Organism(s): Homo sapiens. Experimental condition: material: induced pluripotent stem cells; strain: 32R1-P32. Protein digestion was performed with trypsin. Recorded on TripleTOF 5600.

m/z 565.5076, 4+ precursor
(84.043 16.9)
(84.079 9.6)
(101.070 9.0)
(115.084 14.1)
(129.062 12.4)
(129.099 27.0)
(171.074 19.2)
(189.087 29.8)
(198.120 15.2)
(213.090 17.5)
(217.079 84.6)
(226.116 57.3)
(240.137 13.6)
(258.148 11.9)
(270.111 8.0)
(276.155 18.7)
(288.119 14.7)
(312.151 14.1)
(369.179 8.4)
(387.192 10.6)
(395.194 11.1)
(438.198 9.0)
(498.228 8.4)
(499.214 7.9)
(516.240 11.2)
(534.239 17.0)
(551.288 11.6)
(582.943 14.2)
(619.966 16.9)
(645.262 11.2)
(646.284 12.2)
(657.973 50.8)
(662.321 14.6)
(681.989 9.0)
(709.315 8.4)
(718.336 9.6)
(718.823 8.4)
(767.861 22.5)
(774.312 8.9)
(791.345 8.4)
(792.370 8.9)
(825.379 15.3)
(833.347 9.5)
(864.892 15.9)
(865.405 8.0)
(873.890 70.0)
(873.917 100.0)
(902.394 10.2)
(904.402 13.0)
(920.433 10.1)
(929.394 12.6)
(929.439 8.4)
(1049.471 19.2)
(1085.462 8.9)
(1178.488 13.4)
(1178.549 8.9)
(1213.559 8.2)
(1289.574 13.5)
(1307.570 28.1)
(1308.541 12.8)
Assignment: TDAPQPDVKEEEEEKEEEK
How sure: secure, 99%
Modified residues: none | Calculated monoisotopic mass: 2258.0074 Da | Precursor error: -2.7 ppm | Backbone bonds with an ion: 12 of 18 | Protein: Calnexin (CANX, P27824) | Protein positions: 517-535 | Order not shown by the fragments: T1-D2, P4-Q5, E13-K15, E18-K19
What each peak is: 101.070 -> immonium Q; 189.087 -> a2; 217.079 -> b2; 258.148 -> y2-H2O; 270.111 -> b3-H2O; 276.155 -> y2; 288.119 -> b3; 387.192 -> y3-H2O; 438.198 -> int. PQPD; 534.239 -> y4; 582.943 -> y14+++; 645.262 -> y10-H2O++; 657.973 -> y16+++; 709.315 -> y11-H2O++; 718.336 -> y11++; 767.861 -> y12++; 825.379 -> y13++; 864.892 -> y14-H2O++; 873.890 -> y14++; 902.394 -> y7-H2O; 920.433 -> y7; 1049.471 -> y8; 1178.488 -> y9; 1307.570 -> y10